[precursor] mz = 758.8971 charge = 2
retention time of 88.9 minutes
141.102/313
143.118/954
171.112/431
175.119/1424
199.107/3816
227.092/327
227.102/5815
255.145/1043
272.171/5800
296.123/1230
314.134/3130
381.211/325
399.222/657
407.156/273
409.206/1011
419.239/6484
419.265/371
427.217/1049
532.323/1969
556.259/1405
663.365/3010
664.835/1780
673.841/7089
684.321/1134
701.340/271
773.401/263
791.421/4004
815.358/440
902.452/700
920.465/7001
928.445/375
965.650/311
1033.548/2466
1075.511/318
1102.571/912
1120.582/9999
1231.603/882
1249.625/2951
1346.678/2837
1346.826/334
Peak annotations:
175.119,y1 +R
272.171,y2 +P
419.239,y3 +F
532.323,y4 +L
663.365,y5 +M
791.421,y6 +Q
920.465,y7 +E
1033.548,y8 +L
1120.582,y9 +S
1249.625,y10 +E
1346.678,y11 +P
673.841,y11(2+)
171.112,b2 +VA
255.145,y2-NH3
902.452,y7-H2O
1102.571,y9-H2O
1231.603,y10-H2O
664.835,y11-H2O(2+)
143.118,a2
199.107,int(PE-CO)
227.102,int(PE)
296.123,int(PES-H2O)
314.134,int(PES)
427.217,int(PESL)
556.259,int(PESLE)
684.321,int(PESLEQ)
Suggested sequence: VAPESLEQMLFPR
Confidence in the match: almost certain, 99%
PTMs: none; Intensity explained: 93%; Cleavages seen: 11 of 12; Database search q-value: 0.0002; Residues the ladder does not order: V1-A2

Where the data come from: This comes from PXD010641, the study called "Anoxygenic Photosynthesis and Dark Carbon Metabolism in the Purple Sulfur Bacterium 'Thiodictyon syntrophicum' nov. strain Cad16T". Source species: Candidatus Thiodictyon syntrophicum str. Cad16. Purple sulfur bacterium str. Cad16T cultures were incubated in dialysis bags in the Lake Cadagno chemocline for three months. Samples were taken during day (light) and night (dark) to compare the proteome by label-free quantitative proteomics. Digestion protease: trypsin. The fragmentation method was HCD, and the measurements were made on Q Exactive.